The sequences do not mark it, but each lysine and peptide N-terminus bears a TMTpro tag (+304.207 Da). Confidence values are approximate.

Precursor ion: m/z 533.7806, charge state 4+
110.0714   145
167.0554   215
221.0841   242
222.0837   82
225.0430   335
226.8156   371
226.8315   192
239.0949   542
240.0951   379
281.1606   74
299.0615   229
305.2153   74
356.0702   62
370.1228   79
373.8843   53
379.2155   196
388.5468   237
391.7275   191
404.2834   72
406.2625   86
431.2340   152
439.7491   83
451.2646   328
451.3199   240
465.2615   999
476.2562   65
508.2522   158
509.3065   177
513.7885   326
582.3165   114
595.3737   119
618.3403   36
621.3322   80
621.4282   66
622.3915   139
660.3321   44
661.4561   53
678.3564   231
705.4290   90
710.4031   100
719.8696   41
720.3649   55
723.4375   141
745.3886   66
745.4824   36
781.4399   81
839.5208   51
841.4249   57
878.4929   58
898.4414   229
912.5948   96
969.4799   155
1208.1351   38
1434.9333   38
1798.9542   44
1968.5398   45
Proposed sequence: RYGTFPHAGYGLGFER (high)
Modified residues: only the fixed ones | Calculated mass: 2131.0924 Da | Error: +0.4 ppm | Matched intensity: 36% | Bond coverage: 9 of 15 | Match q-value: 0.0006 | Source protein: Asparagine--tRNA ligase (asnS, Q6MP15) | Residues: 473-488 | Species: Bdellovibrio bacteriovorus
What each peak is: 110.07 -> immonium H | 305.22 -> intact tag | 388.55 -> b7^3+ | 391.73 -> b4^2+ | 431.23 -> b9^3+ | 465.26 -> b5^2+ | 508.25 -> y4 | 513.79 -> b6^2+ | 582.32 -> b7^2+ | 621.33 -> y5 | 678.36 -> y6 | 841.42 -> y7 | 898.44 -> y8 | 969.48 -> y9

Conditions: The sample material stems from Bdellovibrio bacteriovorus HD100. Experimental condition: strain: HD100 and K-12 MG1655; material: cell pellet; genotype: wild type; medium: Ca/HEPES buffer. For digestion, trypsin was used. Analysis was carried out on Orbitrap Fusion Lumos.